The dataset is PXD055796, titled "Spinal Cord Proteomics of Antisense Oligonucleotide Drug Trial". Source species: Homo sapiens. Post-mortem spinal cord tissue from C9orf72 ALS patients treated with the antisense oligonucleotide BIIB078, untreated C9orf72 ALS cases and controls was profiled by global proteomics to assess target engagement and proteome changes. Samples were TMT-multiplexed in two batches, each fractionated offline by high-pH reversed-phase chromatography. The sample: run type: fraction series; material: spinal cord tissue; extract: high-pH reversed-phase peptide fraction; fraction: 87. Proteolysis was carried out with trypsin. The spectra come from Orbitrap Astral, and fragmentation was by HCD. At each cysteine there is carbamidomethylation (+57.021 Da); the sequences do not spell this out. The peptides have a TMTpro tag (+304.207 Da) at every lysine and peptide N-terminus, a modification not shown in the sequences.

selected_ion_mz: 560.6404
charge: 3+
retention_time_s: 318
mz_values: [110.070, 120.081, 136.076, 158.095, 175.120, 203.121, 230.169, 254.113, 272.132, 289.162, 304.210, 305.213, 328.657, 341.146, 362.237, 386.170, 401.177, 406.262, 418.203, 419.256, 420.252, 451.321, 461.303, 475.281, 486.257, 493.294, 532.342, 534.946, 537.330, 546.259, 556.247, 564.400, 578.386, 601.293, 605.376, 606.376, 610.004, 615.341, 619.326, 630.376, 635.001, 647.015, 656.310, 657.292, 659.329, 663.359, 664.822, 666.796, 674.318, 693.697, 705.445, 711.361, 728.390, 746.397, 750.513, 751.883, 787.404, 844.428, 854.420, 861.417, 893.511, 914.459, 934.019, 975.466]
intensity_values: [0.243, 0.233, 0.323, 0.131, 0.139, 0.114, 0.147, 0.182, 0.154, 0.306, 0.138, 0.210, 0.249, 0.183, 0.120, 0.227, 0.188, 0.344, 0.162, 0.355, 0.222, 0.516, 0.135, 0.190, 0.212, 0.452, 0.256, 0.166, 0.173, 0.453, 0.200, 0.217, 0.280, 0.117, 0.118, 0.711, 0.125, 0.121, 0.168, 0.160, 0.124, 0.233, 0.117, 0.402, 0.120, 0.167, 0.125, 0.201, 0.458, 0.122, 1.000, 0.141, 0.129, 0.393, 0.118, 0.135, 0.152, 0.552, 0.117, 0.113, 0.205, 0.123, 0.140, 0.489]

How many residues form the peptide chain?
Peptide length = 12 residues.

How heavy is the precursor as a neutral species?
In daltons, 1678.899, from (m/z − 1.00728) × 3.

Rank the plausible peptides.
STLVMGIQQENR (prob. 98%)

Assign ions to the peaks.
y1-NH3	158.095
y1	175.120
y2-NH3	272.132
y2	289.162
cleaved tag	305.213
y5-H2O 2+	328.657
y3-NH3	401.177
y3	418.203
b2-H2O	475.281
b2	493.294
y4	546.259
a3	578.386
b3	606.376
y5-H2O	656.310
y5-NH3	657.292
y5	674.318
b4	705.445
y6	787.404
y7	844.428
b6	893.511
y8	975.466

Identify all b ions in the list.
b2, b3, b4 and b6.

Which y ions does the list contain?
y1, y2, y3, y4, y5, y6, y7 and y8.

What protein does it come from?
FGFR1 oncogene partner 2 (FGFR1OP2, Q9NVK5), residues 63 to 74.